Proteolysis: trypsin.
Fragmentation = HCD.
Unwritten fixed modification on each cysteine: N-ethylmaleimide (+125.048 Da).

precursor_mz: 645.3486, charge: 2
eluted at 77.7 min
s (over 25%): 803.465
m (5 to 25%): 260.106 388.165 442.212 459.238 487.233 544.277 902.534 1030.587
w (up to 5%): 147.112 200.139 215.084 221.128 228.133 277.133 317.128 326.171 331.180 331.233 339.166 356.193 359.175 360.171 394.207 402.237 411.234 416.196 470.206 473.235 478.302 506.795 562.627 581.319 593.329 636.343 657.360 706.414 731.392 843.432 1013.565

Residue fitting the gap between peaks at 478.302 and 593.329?
Taking the difference yields 115.027, in agreement with aspartate (D), residue mass 115.027.

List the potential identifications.
#1 AGMQVPLDFAIK | 0.99

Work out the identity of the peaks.
147.112 is y(1), 331.233 is y(3), 478.302 is y(4), 593.329 is y(5), 706.414 is y(6), 803.465 is y(7), 402.237 is y(7)^2, 902.534 is y(8), 1030.587 is y(9), 581.319 is y(10)^2, 260.106 is b(3), 388.165 is b(4), 487.233 is b(5), 1013.565 is y(9)-NH3, 506.795 is y(9)-H2O^2, 470.206 is b(5)-NH3, 360.171 is a(4), 459.238 is a(5), 636.343 is p-H2O^2, 200.139 is internal QV-CO, 228.133 is internal QV, 317.128 is internal GMQ, 326.171 is internal PLD, 359.175 is internal MQV, 416.196 is internal GMQV, 544.277 is internal PLDFA, 657.360 is internal PLDFAI

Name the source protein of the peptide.
Fatty acid synthase subunit alpha (FAS1, A0A2Z6EZ44, Rhodotorula toruloides), residues 124 to 135; it is shared, with other genes numbering 2.

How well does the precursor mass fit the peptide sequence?
The error is -1.8 ppm relative to the theoretical m/z of 645.3497.

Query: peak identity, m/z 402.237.
At m/z 402.237 the ion is y(7)^2, which denotes the last 7 residues (PLDFAIK), charge 2+.

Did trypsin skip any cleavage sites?
None present.